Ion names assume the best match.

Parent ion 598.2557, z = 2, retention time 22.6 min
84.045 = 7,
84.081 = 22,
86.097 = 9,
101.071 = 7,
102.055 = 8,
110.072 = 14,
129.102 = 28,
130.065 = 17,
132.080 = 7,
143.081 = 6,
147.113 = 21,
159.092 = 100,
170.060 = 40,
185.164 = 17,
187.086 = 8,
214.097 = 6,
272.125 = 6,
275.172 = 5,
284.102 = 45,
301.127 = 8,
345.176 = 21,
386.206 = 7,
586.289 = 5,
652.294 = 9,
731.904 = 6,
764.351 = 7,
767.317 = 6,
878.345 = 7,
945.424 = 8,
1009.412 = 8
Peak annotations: 147.113 -> y1 +K, 275.172 -> y2 +Q, 652.294 -> y5 +TM[+15.9949]E, 767.317 -> y6 +D, 1009.412 -> y8 +NQ, 301.127 -> b2 +WN, 129.102 -> y1-H2O, 386.206 -> y3-H2O, 878.345 -> y7-NH3, 945.424 -> y8-CH4SO, 284.102 -> b2-NH3, 84.045 -> imm(E-H2O), 84.081 -> imm(K-NH3), 101.071 -> imm(Q), 102.055 -> imm(E), 159.092 -> imm(W)
Ranked matches:
  WNQDTM[+15.9949]EQK | firm, 99%
PTMs: oxidation on M6; Molecular formula: C49H74N14O19S; Calculated monoisotopic mass: 1194.4975 Da; Matched intensity: 64%; Bond coverage: 6 of 8; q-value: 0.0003; Precursor neutral mass: 1194.497 Da; Stretches of unproven order: T5-E7

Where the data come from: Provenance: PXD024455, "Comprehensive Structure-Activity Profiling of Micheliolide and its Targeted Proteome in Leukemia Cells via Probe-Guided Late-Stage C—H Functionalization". Organism: Homo sapiens. Experimental condition: strain: M9-ENL1; material: cell lysate; extract: neutravidin pull-down with biotinylated micheliolide probe. Digestion protease: trypsin. Spectra were acquired by HCD fragmentation; the instrument was Q Exactive Plus.